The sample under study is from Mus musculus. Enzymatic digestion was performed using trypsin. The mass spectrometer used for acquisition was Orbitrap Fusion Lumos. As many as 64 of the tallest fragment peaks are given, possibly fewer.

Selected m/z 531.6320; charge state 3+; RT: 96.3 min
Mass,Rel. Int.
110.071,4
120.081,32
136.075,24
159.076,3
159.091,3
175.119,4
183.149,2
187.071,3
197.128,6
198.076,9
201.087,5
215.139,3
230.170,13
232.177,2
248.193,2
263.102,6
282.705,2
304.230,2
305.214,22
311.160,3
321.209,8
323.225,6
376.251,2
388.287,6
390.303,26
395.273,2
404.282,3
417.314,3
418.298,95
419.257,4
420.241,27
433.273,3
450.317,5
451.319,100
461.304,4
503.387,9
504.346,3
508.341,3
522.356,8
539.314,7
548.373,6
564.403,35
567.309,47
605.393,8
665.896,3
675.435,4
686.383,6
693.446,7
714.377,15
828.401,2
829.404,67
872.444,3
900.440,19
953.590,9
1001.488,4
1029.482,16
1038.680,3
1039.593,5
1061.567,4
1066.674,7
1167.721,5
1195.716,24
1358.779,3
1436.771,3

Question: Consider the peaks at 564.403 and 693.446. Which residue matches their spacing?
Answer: The residue mass of glutamate (E) is 129.043, which matches the gap of 129.043.

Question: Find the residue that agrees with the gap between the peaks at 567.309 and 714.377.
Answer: They sit 147.068 apart, and that matches phenylalanine (F) (residue mass 147.068).

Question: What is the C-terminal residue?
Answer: Lysine (K)

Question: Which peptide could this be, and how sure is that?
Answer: (tmtpro)-DFFDAEIK(tmtpro)
Certainty: very high

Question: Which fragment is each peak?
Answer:
* 120.081 = imm F
* 159.076 = internal DA-CO
* 187.071 = internal DA
* 201.087 = internal AE
* 263.102 = internal FD
* 282.705 = y2 2+
* 305.214 = cleaved tag
* 420.241 = b1
* 451.319 = y1
* 539.314 = a2
* 564.403 = y2
* 567.309 = b2
* 675.435 = y3-H2O
* 686.383 = a3
* 693.446 = y3
* 714.377 = b3
* 829.404 = b4
* 872.444 = a5
* 900.440 = b5
* 1001.488 = a6
* 1029.482 = b6

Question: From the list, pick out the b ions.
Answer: b1, b2, b3, b4, b5 and b6.

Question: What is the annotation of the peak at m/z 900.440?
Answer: For m/z 900.440, the assignment is b5: the first 5 residues (DFFDA), charge 1+.

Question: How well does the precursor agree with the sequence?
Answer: With a calculated m/z of 531.6320, the error comes to -0.1 ppm.

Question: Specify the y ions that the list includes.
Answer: y1, y2 and y3.